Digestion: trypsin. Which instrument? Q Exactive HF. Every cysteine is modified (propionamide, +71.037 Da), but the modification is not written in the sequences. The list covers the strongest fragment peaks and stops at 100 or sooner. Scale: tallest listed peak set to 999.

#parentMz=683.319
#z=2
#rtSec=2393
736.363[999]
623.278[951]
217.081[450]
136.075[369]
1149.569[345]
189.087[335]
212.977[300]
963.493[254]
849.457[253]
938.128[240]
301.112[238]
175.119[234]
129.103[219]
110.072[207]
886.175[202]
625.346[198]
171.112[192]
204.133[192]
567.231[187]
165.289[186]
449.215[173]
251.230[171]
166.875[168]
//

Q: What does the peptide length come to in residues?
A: The peptide has 13 residues.

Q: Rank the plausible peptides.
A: SEGENIISSNMGK - almost certain

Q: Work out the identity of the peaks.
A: 129.103 [y1-H2O], 189.087 [a2], 204.133 [y2], 217.081 [b2], 301.112 [int. GEN], 449.215 [y4], 623.278 [y6], 736.363 [y7], 849.457 [y8], 963.493 [y9], 1149.569 [y11]

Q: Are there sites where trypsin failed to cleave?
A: No missed cleavages.